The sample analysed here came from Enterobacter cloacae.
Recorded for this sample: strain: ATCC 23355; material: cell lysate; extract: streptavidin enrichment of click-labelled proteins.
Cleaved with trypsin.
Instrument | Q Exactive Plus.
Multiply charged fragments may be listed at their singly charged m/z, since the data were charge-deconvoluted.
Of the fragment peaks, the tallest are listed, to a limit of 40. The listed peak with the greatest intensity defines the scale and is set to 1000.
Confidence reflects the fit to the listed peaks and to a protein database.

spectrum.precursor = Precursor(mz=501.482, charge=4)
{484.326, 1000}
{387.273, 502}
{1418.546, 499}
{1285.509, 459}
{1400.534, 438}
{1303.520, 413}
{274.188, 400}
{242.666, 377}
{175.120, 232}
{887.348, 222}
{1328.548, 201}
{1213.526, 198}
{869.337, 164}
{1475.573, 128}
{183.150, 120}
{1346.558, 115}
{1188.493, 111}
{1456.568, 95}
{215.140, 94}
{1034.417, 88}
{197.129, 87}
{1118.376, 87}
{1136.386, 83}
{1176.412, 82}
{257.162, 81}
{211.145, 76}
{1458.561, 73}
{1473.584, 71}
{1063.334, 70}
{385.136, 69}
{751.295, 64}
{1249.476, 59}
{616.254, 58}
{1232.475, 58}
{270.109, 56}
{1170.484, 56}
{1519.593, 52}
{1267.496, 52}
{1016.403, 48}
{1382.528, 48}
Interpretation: ELLSQYDFPGDDTPIVR + a calcium ion in place of two protons (+37.947 Da) (site open)
Confidence: 90%
Not ruled out: none
Marked peaks: y1 +R (175.120), y2 +V (274.188), y3 +I (387.273), y4 +P (484.326), y4++ (242.666), b7 (887.348), b8 +F (1034.417), b10 +PG (1188.493), b11 +D (1303.520), b12 +D (1418.546), b13 +T (1519.593), y2-NH3 (257.162), b7-H2O (869.337), b8-H2O (1016.403), b10-H2O (1170.484), b11-H2O (1285.509), b12-H2O (1400.534), int(PI-CO) (183.150), int(PI) (211.145), int(PGD) (270.109), int(PGDD) (385.136)